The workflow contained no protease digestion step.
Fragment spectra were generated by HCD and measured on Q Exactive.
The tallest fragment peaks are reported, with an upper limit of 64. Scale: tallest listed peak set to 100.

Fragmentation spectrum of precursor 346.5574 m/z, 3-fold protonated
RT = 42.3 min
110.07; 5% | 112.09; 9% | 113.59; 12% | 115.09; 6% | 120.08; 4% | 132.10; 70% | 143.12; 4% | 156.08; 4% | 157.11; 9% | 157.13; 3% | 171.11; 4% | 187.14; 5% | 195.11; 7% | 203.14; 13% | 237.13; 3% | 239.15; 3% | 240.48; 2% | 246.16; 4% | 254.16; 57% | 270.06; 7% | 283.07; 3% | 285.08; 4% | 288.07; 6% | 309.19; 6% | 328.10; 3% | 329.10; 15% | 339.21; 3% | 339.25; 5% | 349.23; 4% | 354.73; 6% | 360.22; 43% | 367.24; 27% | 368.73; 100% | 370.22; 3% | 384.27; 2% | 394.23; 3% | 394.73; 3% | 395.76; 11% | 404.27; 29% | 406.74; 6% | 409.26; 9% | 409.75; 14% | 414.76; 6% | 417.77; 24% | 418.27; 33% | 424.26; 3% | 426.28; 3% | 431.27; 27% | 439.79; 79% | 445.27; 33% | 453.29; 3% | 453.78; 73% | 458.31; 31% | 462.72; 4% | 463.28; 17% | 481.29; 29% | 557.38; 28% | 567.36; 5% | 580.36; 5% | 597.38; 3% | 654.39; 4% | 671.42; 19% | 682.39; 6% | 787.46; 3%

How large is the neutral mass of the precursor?
A neutral mass of 1036.650 Da follows from (m/z − 1.00728) × 3.

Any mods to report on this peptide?
None to report.

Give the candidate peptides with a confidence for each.
RPLNVRVAL
Probability: 0.99
Other contenders: nothing close

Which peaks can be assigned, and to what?
132.10: y1+ +L
203.14: y2+ +A
458.31: y4+ +RV
557.38: y5+ +V
671.42: y6+ +N
254.16: b2+ +RP
367.24: b3+ +L
481.29: b4+ +N
580.36: b5+ +V
368.73: b6++ +R
418.27: b7++ +V
453.78: b8++ +A
654.39: y6-NH3+
237.13: b2-NH3+
349.23: b3-H2O+
463.28: b4-H2O+
360.22: b6-NH3++
409.26: b7-H2O++
409.75: b7-NH3++
445.27: b8-NH3++
339.25: a3+
453.29: a4+
143.12: int(VA-CO)
171.11: int(VA)
370.22: int(NVR)
426.28: int(VRVA)
112.09: imm(R-NH3)

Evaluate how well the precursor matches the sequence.
Taking 346.5575 as the calculated m/z, the error equals -0.2 ppm.